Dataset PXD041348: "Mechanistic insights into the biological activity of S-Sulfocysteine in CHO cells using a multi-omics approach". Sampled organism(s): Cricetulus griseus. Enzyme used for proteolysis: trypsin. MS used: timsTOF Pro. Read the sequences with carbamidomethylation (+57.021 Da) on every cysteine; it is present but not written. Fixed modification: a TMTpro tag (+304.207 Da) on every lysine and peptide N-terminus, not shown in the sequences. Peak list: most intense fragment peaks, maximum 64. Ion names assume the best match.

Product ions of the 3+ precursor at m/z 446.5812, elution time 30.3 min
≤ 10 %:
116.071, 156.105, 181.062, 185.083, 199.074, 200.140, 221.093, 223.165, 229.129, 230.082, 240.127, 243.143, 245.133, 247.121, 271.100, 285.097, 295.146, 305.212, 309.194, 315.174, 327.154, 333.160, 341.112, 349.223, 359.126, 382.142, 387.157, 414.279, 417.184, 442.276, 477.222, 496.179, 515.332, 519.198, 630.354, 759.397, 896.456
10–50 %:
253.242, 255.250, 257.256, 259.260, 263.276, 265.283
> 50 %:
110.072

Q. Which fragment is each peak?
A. 515.332: y4 | 630.354: y5 | 759.397: y6 | 896.456: y7 | 442.276: b1 | 414.279: a1 | 496.179: internal HEDN | 110.072: imm(H) | 305.212: cleaved tag

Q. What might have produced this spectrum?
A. HHEDNLLR
Posterior probability: 98%

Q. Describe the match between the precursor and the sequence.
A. m/z (calc) = 446.5797; error = +3.4 ppm.

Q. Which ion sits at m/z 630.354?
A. m/z 630.354, ion y5, the last 5 residues (DNLLR), charge 1+.

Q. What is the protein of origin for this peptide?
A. U5 small nuclear ribonucleoprotein 200 kDa helicase (Snrnp200, A0A8C2MWE0), residues 1862 to 1869.

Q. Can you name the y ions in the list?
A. y4, y5, y6 and y7.